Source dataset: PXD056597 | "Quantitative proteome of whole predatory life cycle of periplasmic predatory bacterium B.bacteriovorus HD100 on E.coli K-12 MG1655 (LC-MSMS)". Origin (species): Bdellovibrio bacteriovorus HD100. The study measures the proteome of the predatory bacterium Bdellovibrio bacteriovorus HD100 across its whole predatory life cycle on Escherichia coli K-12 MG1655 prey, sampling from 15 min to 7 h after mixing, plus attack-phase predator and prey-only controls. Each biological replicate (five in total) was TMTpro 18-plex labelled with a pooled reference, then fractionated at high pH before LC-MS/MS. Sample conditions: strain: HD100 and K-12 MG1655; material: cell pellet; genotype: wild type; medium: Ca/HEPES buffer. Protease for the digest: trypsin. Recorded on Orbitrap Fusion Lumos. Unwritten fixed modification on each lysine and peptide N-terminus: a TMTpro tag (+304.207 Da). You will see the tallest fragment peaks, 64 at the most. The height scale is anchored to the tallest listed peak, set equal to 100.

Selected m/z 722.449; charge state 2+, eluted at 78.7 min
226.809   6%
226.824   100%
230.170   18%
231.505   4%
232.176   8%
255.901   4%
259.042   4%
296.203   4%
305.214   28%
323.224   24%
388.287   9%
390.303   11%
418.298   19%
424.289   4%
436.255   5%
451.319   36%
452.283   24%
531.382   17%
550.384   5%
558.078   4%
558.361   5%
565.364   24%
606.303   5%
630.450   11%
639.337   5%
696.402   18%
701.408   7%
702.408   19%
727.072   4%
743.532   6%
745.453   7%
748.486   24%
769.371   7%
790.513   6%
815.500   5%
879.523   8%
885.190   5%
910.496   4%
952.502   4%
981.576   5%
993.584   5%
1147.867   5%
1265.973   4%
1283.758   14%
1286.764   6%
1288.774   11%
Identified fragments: {"y1 +K": 451.319, "y2 +V": 550.384, "y4 +PT": 748.486, "y5 +M": 879.523, "b1 +F": 452.283, "b2 +I": 565.364, "b3 +M": 696.402, "b6 +PTV": 993.584, "a1": 424.289, "intact tag": 305.214}
Best match: FIMPTVK
Match probability: 95%
Modified residues: only the fixed ones
Molecular formula: C56[13C]14H116N10[15N]4O15S
Bond coverage: 5 of 6
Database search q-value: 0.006
Organism: Bdellovibrio bacteriovorus
Precursor neutral mass: 1442.883 Da